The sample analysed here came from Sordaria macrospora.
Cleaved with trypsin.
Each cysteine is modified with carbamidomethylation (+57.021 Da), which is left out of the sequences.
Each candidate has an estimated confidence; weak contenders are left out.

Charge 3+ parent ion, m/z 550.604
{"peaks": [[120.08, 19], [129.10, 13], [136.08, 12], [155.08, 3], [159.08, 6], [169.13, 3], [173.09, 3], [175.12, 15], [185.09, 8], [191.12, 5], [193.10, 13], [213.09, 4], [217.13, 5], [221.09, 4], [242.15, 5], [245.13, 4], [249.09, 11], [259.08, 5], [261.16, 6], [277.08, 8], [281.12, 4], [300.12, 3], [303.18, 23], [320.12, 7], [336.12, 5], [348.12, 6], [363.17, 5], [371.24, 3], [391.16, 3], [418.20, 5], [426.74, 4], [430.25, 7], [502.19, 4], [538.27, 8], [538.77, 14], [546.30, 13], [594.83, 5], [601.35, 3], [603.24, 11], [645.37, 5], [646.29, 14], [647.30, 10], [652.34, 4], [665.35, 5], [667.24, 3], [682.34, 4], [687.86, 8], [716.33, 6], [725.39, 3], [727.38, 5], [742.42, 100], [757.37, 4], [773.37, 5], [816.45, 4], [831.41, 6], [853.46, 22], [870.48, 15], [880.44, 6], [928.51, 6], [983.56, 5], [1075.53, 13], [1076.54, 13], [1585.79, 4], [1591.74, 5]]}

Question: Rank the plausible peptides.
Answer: M[Oxidation]EADGFIQPVKQDR (prob. 99%)

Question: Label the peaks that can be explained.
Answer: 175.12 y1 | 418.20 y3 | 546.30 y4 | 645.37 y5 | 742.42 y6 | 870.48 y7 | 983.56 y8 | 277.08 b2 | 348.12 b3 | 667.24 b6 | 853.46 y7-NH3 | 426.74 y7-H2O²⁺ | 213.09 b2-CH4SO | 259.08 b2-H2O | 603.24 b6-CH4SO | 716.33 b7-CH4SO | 249.09 a2 | 320.12 a3 | 242.15 int(IQ) | 391.16 int(ADGF) | 120.08 imm(F)

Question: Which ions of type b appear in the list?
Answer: b2, b3 and b6.

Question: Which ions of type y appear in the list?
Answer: y1, y3, y4, y5, y6, y7 and y8.

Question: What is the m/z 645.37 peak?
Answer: For m/z 645.37, the assignment is y5: the last 5 residues (VKQDR), charge 1+.

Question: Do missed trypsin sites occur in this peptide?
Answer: 1, after K11.